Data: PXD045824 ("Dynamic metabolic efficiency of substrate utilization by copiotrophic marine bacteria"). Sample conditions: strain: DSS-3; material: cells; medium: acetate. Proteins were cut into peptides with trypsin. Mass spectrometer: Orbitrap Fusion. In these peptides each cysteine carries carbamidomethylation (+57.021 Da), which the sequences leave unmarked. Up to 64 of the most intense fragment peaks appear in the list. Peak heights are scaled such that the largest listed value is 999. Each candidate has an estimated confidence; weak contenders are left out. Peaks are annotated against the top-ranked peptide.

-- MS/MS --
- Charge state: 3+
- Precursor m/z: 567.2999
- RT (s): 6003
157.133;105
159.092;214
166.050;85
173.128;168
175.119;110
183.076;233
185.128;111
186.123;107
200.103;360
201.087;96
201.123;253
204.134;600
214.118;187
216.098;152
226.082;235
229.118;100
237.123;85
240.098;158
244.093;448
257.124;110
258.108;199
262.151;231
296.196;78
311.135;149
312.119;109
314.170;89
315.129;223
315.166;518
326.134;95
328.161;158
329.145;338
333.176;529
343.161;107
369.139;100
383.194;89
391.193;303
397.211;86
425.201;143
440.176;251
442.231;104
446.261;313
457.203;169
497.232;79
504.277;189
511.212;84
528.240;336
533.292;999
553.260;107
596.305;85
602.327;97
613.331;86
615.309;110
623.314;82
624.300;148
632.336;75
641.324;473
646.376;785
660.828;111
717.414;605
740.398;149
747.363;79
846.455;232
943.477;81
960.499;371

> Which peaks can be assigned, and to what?
204.134 y2 +GK
333.176 y3 +E
446.261 y4 +I
533.292 y5 +S
646.376 y6 +L
717.414 y7 +A
846.455 y8 +E
960.499 y9 +N
200.103 b2 +AQ
328.161 b3 +Q
457.203 b4 +E
528.240 b5 +A
641.324 b6 +L
740.398 b7 +V
186.123 y2-H2O
315.166 y3-H2O
943.477 y9-NH3
183.076 b2-NH3
311.135 b3-NH3
440.176 b4-NH3
511.212 b5-NH3
623.314 b6-H2O
624.300 b6-NH3
613.331 a6
157.133 int AL-CO
173.128 int LS-CO
185.128 int AL
201.087 int EA
201.123 int LS
214.118 int VN
216.098 int NE-CO
226.082 int NE-H2O
240.098 int QE-H2O
244.093 int NE
257.124 int QQ
258.108 int QE
314.170 int EAL
315.129 int NEA
329.145 int QEA
343.161 int VNE
442.231 int QEAL

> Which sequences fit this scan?
AQQEALVNEALSIEGK
Conf.: secure, 99%
Probable second peptide in the scan: LDLSKLPNHANMWDQIESR, 4+, precursor 567.54. Ions: y1 175.119, b2 229.118, y2 262.151, y3 391.193, y4 504.277, y5 632.336, y6 747.363